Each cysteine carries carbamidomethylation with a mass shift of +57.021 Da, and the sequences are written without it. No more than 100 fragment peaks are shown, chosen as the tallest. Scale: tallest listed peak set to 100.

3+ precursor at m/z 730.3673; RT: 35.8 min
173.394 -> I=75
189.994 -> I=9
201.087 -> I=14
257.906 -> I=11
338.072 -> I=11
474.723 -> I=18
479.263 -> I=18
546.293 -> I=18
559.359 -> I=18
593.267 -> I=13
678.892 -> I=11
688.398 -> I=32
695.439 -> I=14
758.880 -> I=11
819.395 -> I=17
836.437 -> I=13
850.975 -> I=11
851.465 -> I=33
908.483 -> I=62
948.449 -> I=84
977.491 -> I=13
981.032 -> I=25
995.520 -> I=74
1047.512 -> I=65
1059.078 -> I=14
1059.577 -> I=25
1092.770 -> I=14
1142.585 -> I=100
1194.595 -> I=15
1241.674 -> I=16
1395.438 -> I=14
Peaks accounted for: y10 (1142.59); b8 (948.45); y9 (995.52); b9 (1047.51); y8 (908.48); y7 (851.47); y6 (688.40); y5 (559.36); b4 (479.26); b8 2+ (474.72); b7 (819.40); y11 (1241.67); b10 (1194.60); y9-H2O (977.49)
Peptide: LHIDPDQEVFSGYETIAVR (near certain)
PTMs: none
Calculated monoisotopic mass: 2188.0800 Da
From protein: Aminopeptidase (pepN, A0A0D8FXE1)
Residues: 22-40
Organism: Ferrimicrobium acidiphilum
Order not fixed by the main ion series: L1-D4, P5-Q7, T15-R19

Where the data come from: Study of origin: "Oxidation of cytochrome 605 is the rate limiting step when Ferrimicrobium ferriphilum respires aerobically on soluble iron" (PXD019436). The material is from Ferrimicrobium acidiphilum DSM 19497. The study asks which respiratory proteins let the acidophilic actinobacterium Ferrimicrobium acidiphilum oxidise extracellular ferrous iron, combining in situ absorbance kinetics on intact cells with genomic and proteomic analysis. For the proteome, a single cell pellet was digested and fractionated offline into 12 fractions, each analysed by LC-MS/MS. The sample: run type: fraction series; strain: DSM 19497; material: cells; fraction: basic reverse phase fraction 09. The protease here was trypsin. Spectra were recorded on Orbitrap Fusion using HCD fragmentation.